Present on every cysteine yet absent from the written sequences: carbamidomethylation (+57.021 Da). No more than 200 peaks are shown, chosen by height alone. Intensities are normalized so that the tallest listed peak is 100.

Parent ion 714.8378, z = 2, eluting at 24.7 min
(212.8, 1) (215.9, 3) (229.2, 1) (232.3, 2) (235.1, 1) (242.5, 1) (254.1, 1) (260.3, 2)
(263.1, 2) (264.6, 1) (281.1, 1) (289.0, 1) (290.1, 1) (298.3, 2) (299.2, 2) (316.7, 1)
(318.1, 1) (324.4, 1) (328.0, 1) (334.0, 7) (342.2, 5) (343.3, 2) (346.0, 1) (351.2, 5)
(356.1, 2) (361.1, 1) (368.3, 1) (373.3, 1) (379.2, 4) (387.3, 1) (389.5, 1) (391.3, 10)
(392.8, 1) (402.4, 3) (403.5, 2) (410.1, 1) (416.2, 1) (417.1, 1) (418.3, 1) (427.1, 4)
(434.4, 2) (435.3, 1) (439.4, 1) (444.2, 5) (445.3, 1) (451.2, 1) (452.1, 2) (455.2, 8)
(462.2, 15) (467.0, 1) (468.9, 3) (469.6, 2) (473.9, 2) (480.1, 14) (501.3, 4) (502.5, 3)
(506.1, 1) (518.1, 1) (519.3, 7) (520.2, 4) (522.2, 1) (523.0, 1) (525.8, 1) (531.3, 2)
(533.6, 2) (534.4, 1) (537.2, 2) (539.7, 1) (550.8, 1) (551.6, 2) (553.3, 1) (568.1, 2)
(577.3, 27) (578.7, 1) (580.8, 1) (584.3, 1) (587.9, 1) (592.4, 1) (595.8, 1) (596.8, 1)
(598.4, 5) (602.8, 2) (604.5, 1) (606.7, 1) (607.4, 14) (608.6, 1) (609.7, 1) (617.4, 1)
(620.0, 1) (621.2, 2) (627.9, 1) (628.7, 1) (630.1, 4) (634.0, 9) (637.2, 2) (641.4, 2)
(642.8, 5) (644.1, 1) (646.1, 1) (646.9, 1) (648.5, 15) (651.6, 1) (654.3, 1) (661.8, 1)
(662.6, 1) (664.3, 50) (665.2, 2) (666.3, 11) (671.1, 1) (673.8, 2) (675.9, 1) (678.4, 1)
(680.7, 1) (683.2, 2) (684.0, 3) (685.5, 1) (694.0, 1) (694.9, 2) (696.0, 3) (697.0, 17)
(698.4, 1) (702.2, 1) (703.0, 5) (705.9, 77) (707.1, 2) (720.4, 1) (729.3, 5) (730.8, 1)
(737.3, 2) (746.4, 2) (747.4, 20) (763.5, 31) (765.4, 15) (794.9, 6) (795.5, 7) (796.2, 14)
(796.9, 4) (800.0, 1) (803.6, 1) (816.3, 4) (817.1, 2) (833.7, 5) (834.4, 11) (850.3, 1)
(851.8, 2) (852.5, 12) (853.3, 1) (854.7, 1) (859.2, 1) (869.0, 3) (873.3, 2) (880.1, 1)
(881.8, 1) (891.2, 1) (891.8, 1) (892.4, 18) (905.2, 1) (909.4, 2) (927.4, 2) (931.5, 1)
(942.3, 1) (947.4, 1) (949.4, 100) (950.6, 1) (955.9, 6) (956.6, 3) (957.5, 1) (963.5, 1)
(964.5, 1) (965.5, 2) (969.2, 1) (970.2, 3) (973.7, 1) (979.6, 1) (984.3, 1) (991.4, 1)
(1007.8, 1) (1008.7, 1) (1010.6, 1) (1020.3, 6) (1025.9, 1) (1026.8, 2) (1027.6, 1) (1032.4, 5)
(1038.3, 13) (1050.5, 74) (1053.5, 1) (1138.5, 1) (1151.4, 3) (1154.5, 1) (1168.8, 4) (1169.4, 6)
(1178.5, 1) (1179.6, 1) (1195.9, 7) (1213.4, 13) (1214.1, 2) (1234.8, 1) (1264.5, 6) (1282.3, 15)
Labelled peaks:
ion	m/z
y2 +LK	260.3
y3 +M	391.3
y5 +GE	577.3
y6 +S	664.3
y7 +V	763.5
y8 +E	892.4
y9 +G	949.4
y10 +T	1050.5
y11 +Y	1213.4
y11(2+)	607.4
y12(2+) +A	642.8
b4	379.2
b5 +T	480.1
b7 +GE	666.3
b8 +V	765.4
b9 +S	852.5
b11 +GE	1038.3
b12 +M	1169.4
y10-H2O	1032.4
y12-H2O(2+)	634.0
b5-H2O	462.2
b6-H2O	519.3
b8-H2O	747.4
b9-H2O	834.4
b11-H2O	1020.3
b12-H2O	1151.4
b13-H2O	1264.5
a4	351.2
a8	737.3
precursor-H2O(2+)	705.9
y6 iso1	665.2
b9 iso1	853.3
y9 iso1	950.6
Best hit: SGAYTGEVSGEMLK [0.99]
Modifications: none
Elemental formula: C60H97N15O23S
Calculated mass: 1427.6602 Da
Intensity explained: 63%
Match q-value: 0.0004

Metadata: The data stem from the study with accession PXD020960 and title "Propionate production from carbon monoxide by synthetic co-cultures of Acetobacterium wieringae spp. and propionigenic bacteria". Species listed for the study: Acetobacterium wieringae and Anaerotignum neopropionicum DSM 3847. Cell pellets lysed in SDS buffer with sonication; 60 µg protein run shortly on SDS-PAGE, lane cut into four slices, reduced, alkylated, in-gel trypsin digested, C18 cleanup; nanoLC C18 reversed phase, LTQ-Orbitrap XL positive mode, data-dependent CID MS/MS, label-free quantitation. Peptides were generated by digestion with trypsin. Ion dissociation was performed by CID. The fragment scans are low resolution (about ±0.5 m/z).